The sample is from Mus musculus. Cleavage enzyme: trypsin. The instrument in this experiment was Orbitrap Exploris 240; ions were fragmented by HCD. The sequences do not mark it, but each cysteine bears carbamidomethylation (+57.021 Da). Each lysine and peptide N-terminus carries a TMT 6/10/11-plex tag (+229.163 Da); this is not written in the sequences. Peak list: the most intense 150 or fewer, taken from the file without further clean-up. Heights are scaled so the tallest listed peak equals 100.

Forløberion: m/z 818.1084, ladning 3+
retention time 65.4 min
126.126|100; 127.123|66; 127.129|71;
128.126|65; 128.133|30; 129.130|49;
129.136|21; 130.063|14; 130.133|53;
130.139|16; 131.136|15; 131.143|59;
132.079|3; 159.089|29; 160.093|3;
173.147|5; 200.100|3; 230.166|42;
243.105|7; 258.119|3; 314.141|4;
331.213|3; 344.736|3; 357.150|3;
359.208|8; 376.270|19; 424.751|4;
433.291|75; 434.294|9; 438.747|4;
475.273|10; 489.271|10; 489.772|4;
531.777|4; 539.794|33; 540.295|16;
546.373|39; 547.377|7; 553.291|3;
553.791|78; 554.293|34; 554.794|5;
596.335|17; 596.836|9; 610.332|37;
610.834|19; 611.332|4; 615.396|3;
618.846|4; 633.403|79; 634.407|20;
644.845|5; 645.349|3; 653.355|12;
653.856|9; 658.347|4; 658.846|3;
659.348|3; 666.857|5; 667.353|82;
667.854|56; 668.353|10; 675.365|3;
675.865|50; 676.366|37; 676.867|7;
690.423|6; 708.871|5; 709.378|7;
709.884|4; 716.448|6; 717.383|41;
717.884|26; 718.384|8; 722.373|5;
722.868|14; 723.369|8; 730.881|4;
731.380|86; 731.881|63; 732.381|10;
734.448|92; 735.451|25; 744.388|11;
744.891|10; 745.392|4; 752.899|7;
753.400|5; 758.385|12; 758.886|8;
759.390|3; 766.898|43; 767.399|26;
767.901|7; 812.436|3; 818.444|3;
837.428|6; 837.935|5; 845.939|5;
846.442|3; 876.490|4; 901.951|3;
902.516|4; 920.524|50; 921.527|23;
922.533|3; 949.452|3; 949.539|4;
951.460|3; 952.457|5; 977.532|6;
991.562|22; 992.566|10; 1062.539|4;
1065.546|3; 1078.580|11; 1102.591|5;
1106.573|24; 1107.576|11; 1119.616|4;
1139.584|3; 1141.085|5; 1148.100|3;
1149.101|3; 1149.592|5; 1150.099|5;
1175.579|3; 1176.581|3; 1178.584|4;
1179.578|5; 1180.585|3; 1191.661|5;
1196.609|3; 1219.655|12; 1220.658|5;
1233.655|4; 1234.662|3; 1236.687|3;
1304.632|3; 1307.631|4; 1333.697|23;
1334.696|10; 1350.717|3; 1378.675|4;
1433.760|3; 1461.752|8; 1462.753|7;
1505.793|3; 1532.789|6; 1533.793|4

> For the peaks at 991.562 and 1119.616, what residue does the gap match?
The peaks are 128.054 apart, matching glutamine (Q) with residue mass 128.059.

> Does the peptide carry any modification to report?
The answer is no.

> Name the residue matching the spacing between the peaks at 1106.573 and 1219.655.
For a gap of 113.082, the match is leucine or isoleucine (L/I), with residue mass 113.084.

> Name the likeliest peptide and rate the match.
EKCTELNQAWTSLGK (almost certain)

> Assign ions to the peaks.
376.270 -> y1 | 433.291 -> y2 | 546.373 -> y3 | 633.403 -> y4 | 734.448 -> y5 | 920.524 -> y6 | 991.562 -> y7 | 1119.616 -> y8 | 1233.655 -> y9 | 359.208 -> b1 | 876.490 -> b3 | 438.747 -> b3 2+ | 977.532 -> b4 | 489.271 -> b4 2+ | 1106.573 -> b5 | 553.791 -> b5 2+ | 1219.655 -> b6 | 610.332 -> b6 2+ | 1333.697 -> b7 | 667.353 -> b7 2+ | 1461.752 -> b8 | 731.380 -> b8 2+ | 1532.789 -> b9 | 766.898 -> b9 2+ | 615.396 -> y4-H2O | 902.516 -> y6-H2O | 1102.591 -> y8-NH3 | 658.347 -> b7-H2O 2+ | 722.373 -> b8-H2O 2+ | 722.868 -> b8-NH3 2+ | 758.385 -> b9-NH3 2+ | 901.951 -> b11-NH3 2+ | 331.213 -> a1 | 949.539 -> a4 | 1078.580 -> a5 | 1191.661 -> a6 | 1433.760 -> a8 | 812.436 -> precursor-NH3 3+ | 200.100 -> internal QA | 243.105 -> internal NQ | 258.119 -> internal AW | 314.141 -> internal NQA | 159.089 -> immonium W | 230.166 -> whole tag | 126.126 -> tag reporter | 127.123 -> tag reporter | 127.129 -> tag reporter | 128.126 -> tag reporter | 128.133 -> tag reporter | 129.130 -> tag reporter | 129.136 -> tag reporter | 130.133 -> tag reporter | 130.139 -> tag reporter | 131.136 -> tag reporter | 131.143 -> tag reporter | 160.093 -> immonium W isotope | 434.294 -> y2 isotope | 489.772 -> b4 2+ isotope | 547.377 -> y3 isotope | 554.293 -> b5 2+ isotope | 554.794 -> b5 2+ 2nd isotope | 610.834 -> b6 2+ isotope | 611.332 -> b6 2+ 2nd isotope | 634.407 -> y4 isotope | 658.846 -> b7-H2O 2+ isotope | 659.348 -> b7-H2O 2+ 2nd isotope | 667.854 -> b7 2+ isotope | 668.353 -> b7 2+ 2nd isotope | 723.369 -> b8-NH3 2+ isotope | 731.881 -> b8 2+ isotope | 732.381 -> b8 2+ 2nd isotope | 735.451 -> y5 isotope | 758.886 -> b9-NH3 2+ isotope | 759.390 -> b9-NH3 2+ 2nd isotope | 767.399 -> b9 2+ isotope | 767.901 -> b9 2+ 2nd isotope | 921.527 -> y6 isotope | 922.533 -> y6 2nd isotope | 992.566 -> y7 isotope | 1107.576 -> b5 isotope | 1220.658 -> b6 isotope | 1234.662 -> y9 isotope | 1334.696 -> b7 isotope | 1462.753 -> b8 isotope | 1533.793 -> b9 isotope

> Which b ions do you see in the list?
b1, b3, b4, b5, b6, b7, b8 and b9.

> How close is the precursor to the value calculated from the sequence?
By calculation the m/z is 818.1206, which means an error of -14.9 ppm.